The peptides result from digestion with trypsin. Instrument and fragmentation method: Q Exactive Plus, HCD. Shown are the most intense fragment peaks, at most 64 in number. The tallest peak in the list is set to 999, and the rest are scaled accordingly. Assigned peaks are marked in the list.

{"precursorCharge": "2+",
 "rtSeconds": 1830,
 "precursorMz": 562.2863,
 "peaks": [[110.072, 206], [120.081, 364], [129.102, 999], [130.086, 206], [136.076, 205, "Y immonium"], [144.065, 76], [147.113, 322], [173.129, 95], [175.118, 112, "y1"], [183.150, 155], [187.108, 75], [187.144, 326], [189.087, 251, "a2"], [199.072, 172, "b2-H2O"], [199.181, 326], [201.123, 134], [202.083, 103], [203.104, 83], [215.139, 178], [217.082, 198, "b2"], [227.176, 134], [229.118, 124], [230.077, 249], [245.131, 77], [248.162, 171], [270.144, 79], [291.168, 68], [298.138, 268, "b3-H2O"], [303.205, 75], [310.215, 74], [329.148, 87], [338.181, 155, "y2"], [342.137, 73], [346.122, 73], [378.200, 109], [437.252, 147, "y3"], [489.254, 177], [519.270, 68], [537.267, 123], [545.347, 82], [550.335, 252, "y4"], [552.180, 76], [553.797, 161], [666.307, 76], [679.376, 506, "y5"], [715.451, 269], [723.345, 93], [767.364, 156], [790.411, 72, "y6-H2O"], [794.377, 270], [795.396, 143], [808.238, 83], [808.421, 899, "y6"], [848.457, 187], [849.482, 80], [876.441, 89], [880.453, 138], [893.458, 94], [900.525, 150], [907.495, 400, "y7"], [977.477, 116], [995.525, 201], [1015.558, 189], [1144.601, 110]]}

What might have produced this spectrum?
DTVEEIVYR
Estimated confidence: high

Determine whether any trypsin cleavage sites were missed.
There are none.

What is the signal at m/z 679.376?
Identity of m/z 679.376: y5 - the last 5 residues (EIVYR), charge 1+.

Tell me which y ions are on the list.
y1, y2, y3, y4, y5, y6 and y7.

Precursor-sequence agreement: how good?
Compared with the calculated m/z (562.2851), the error amounts to +2.1 ppm.